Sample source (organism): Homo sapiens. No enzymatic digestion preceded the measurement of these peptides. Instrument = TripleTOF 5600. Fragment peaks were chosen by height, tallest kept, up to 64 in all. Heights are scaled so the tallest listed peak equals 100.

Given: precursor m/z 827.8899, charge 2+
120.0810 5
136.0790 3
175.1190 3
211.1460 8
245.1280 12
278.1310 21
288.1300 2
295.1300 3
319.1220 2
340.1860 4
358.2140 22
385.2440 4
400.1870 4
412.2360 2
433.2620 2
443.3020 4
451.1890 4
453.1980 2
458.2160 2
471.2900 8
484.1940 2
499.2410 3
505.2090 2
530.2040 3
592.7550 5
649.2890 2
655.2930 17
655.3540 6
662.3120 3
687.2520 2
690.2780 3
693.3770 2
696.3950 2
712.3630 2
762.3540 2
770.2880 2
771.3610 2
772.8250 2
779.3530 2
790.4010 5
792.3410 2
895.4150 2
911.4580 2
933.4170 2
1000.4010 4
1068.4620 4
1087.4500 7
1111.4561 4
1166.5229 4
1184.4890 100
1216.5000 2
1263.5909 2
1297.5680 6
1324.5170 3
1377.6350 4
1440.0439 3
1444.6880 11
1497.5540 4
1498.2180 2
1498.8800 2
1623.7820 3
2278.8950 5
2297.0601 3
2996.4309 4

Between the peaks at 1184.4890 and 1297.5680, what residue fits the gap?
Observed 113.0790, residue mass 113.0841, matched to leucine or isoleucine (L/I).

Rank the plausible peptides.
- LPFLPSTEDVYDCR [0.99]

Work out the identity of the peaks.
* 120.08 = immonium F
* 175.12 = y1
* 211.15 = b2
* 245.13 = internal PF
* 278.13 = y2
* 358.21 = b3
* 443.30 = a4
* 471.29 = b4
* 592.76 = y10++
* 649.29 = y11++
* 655.29 = y5
* 762.35 = y13-H2O++
* 771.36 = y13++
* 1000.40 = y8
* 1087.45 = y9
* 1184.49 = y10
* 1297.57 = y11
* 1377.64 = b12

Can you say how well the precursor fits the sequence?
Compared with the calculated m/z (827.8927), the error amounts to -3.4 ppm.